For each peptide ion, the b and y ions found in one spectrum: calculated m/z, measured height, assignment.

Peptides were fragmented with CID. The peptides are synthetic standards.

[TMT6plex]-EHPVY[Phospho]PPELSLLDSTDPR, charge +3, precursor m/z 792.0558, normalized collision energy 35
248.639 ... 20 "b2++"
272.172 ... 350 "y2"
346.700 ... 10 "b4++"
359.213 ... 10 "b1"
387.199 ... 10 "y3"
458.740 ... 10 "y8++"
468.215 ... 160 "b5++"
488.246 ... 20 "y4"
496.272 ... 130 "b2"
502.256 ... 20 "y9++"
516.741 ... 50 "b6++"
558.798 ... 20 "y10++"
565.268 ... 20 "b7++"
575.278 ... 100 "y5"
593.324 ... 20 "b3"
623.320 ... 30 "y11++"
629.789 ... 300 "b8++"
671.846 ... 50 "y12++"
686.331 ... 260 "b9++"
690.305 ... 170 "y6"
692.393 ... 190 "b4"
720.372 ... 430 "y13++"
729.847 ... 50 "b10++"
803.389 ... 130 "y7"
841.887 ... 40 "y14++"
842.931 ... 100 "b12++"
891.422 ... 30 "y15++"
900.445 ... 260 "b13++"
916.473 ... 110 "y8"
935.423 ... 430 "b5"
939.948 ... 50 "y16++"
943.961 ... 40 "b14++"
994.484 ... 30 "b15++"
1003.505 ... 130 "y9"
1008.477 ... 20 "y17++"
1032.475 ... 20 "b6"
1051.998 ... 999 "b16++"
1100.524 ... 30 "b17++"
1116.589 ... 100 "y10"
1245.632 ... 30 "y11"
1258.571 ... 30 "b8"
1342.685 ... 20 "y12"
1371.655 ... 20 "b9"
1439.738 ... 30 "y13"

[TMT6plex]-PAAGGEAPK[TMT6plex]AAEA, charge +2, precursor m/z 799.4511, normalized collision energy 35
398.260 ... 170 "b2"
469.297 ... 150 "b3"
526.319 ... 90 "b4"
583.340 ... 80 "b5"
600.825 ... 10 "y11++"
619.369 ... 320 "b9++"
654.887 ... 370 "b10++"
690.406 ... 430 "b11++"
712.383 ... 380 "b6"
718.430 ... 70 "y5"
754.927 ... 999 "b12++"
783.420 ... 300 "b7"
815.482 ... 360 "y6"
886.520 ... 270 "y7"
1015.562 ... 50 "y8"
1072.584 ... 80 "y9"
1129.605 ... 340 "y10"
1200.642 ... 150 "y11"
1271.679 ... 40 "y12"

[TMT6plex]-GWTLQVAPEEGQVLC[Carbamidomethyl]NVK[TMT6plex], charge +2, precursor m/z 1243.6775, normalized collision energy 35
376.276 ... 50 "y1"
473.271 ... 80 "b2"
475.344 ... 30 "y2"
574.319 ... 170 "b3"
589.387 ... 60 "y3"
687.403 ... 200 "b4"
749.418 ... 140 "y4"
815.461 ... 779 "b5"
862.502 ... 180 "y5"
914.530 ... 739 "b6"
961.570 ... 90 "y6"
985.567 ... 849 "b7"
1089.629 ... 40 "y7"
1146.650 ... 220 "y8"
1211.662 ... 70 "b9"
1275.693 ... 110 "y9"
1340.705 ... 100 "b10"
1397.726 ... 20 "b11"
1404.735 ... 30 "y10"
1501.788 ... 999 "y11"
1525.785 ... 50 "b12"
1572.825 ... 609 "y12"
1624.853 ... 80 "b13"
1671.894 ... 170 "y13"
1737.937 ... 60 "b14"
1799.952 ... 60 "y14"
1897.968 ... 20 "b15"
1913.036 ... 40 "y15"